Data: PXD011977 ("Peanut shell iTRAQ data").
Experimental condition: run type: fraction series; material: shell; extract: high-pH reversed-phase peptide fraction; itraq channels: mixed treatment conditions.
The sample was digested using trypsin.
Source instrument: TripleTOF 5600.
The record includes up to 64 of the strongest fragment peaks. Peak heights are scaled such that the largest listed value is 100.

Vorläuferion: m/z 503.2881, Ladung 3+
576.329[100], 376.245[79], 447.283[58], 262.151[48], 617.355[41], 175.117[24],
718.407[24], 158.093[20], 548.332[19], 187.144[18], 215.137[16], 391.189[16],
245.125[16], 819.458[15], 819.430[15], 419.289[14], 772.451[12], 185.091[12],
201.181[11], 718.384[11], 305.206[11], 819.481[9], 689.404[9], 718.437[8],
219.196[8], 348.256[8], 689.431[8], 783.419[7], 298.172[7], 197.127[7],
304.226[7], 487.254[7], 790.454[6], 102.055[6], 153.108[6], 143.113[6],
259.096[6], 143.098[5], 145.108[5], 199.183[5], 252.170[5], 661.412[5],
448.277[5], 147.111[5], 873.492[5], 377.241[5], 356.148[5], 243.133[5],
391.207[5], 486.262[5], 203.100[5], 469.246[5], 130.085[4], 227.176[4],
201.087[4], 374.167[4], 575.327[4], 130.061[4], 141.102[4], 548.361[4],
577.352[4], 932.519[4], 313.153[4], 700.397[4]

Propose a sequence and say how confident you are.
(itraq8)-AAELTTLLESR, 99%

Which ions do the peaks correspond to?
mz,ion
102.055,immonium E
158.093,y1-NH3
175.117,y1
185.091,int(TT-H2O)
187.144,int(LT-CO)
197.127,int(LT-H2O)
203.100,int(TT)
215.137,int(LT)
227.176,int(LL)
243.133,int(EL)
245.125,y2-NH3
262.151,y2
348.256,a1
374.167,y3-NH3
376.245,b1
391.189,y3
419.289,a2
447.283,b2
486.262,y4-H2O
487.254,y4-NH3
548.332,a3
576.329,b3
617.355,y5
661.412,a4
689.404,b4
700.397,y6-H2O
718.407,y6
772.451,b5-H2O
790.454,b5
819.458,y7
873.492,b6-H2O
932.519,y8

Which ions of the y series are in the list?
y1, y2, y3, y5, y6, y7 and y8.